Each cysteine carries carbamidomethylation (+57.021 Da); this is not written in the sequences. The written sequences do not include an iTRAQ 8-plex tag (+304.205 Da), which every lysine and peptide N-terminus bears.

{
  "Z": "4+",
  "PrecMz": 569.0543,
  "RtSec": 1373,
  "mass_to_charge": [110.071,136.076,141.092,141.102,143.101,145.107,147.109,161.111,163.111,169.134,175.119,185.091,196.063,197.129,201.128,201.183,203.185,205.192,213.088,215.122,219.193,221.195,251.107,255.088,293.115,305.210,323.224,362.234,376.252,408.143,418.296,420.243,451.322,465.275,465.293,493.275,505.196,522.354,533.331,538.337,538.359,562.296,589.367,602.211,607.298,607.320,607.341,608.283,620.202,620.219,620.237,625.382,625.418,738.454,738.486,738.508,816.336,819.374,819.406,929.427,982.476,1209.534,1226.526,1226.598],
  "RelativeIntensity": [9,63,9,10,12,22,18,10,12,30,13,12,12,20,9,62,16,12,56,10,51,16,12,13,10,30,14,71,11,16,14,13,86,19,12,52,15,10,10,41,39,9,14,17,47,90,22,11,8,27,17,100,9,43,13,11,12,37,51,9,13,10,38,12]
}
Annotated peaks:
451.322 → y1 +K
538.359 → y2 +S
625.382 → y3 +S
738.454 → y4 +L
362.234 → b1 +G
493.275 → b2 +M
607.320 → b3 +N
819.406 → b5 +PD
982.476 → b6 +Y
1226.526 → b8 +ED
465.275 → a2
169.134 → int(PV-CO)
185.091 → int(PD-CO)
197.129 → int(PV)
213.088 → int(PD)
293.115 → int(YE)
408.143 → int(DYE)
505.196 → int(PDYE)
620.219 → int(PDYED)
136.076 → imm(Y)
Call: GMNPDYEDPVILSSK [secure]
Modifications: only the fixed ones
Elemental formula: C86[13C]14H161N23[15N]2O32S
Error: +0.5 ppm
Backbone bonds with an ion: 10 of 14
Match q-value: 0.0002
Observed mass: 2272.188 Da
Residues the ladder does not order: P4-D5, E7-D8, P9-I11

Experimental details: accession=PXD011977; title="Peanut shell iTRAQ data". Sample species: Arachis hypogaea. Experimental condition: run type: fraction series; material: shell; extract: high-pH reversed-phase peptide fraction; itraq channels: mixed treatment conditions. The protease here was trypsin. The mass spectrometer used for acquisition was TripleTOF 5600.